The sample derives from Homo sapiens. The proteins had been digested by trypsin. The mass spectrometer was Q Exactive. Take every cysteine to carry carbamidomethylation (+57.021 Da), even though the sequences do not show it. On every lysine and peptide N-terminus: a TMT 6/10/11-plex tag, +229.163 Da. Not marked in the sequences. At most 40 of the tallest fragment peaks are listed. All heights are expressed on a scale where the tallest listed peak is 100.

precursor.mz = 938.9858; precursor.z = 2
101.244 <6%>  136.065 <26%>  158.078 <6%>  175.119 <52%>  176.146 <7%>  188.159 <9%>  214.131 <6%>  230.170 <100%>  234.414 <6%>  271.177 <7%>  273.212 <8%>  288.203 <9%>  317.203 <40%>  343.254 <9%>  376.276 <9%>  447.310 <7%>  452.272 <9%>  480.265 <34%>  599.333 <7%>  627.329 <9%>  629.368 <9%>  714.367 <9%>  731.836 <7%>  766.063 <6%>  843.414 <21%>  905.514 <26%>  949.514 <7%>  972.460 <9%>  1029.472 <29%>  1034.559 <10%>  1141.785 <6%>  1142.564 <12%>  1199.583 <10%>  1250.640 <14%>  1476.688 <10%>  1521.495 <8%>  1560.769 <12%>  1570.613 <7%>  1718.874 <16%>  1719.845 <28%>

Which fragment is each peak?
{"175.119": "y1", "288.203": "y2", "905.514": "y8", "1034.559": "y9", "1250.640": "y11", "1560.769": "y13", "317.203": "b1", "480.265": "b2", "627.329": "b3", "714.367": "b4", "843.414": "b5", "972.460": "b6", "1029.472": "b7", "1142.564": "b8", "1199.583": "b9", "1476.688": "b11", "271.177": "y2-17", "452.272": "a2", "599.333": "a3", "230.170": "cleaved tag"}

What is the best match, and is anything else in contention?
1) SYFSEEGIGYNIIR, 0.99

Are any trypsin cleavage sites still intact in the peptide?
None.

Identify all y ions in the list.
y1, y2, y8, y9, y11 and y13.